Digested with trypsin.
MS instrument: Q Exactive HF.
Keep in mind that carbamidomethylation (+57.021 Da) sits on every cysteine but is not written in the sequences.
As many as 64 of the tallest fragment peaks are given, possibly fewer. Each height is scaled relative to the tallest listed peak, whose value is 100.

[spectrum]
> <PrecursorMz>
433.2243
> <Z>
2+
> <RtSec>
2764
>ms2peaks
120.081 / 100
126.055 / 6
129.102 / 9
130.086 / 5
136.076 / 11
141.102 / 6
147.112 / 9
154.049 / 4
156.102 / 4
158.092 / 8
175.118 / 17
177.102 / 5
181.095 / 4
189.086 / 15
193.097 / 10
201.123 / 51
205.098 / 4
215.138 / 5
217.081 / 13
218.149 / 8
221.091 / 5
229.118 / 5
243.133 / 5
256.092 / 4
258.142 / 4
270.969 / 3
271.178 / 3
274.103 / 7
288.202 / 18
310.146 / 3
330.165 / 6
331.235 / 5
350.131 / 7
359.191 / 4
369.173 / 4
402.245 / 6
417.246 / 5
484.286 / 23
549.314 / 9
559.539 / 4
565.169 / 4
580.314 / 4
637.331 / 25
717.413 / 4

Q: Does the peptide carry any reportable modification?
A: No, none to report.

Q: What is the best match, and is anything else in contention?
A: DLGYEIR
Certainty: confident
Lower-ranked matches: nothing close

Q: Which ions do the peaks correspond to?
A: imm(Y) at 136.076 | y1-NH3 at 158.092 | y1 at 175.118 | a2 at 201.123 | b2 at 229.118 | a3 at 258.142 | y2-NH3 at 271.178 | y2 at 288.202 | y3 at 417.246 | y4 at 580.314 | y5 at 637.331

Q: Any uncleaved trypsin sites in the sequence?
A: None.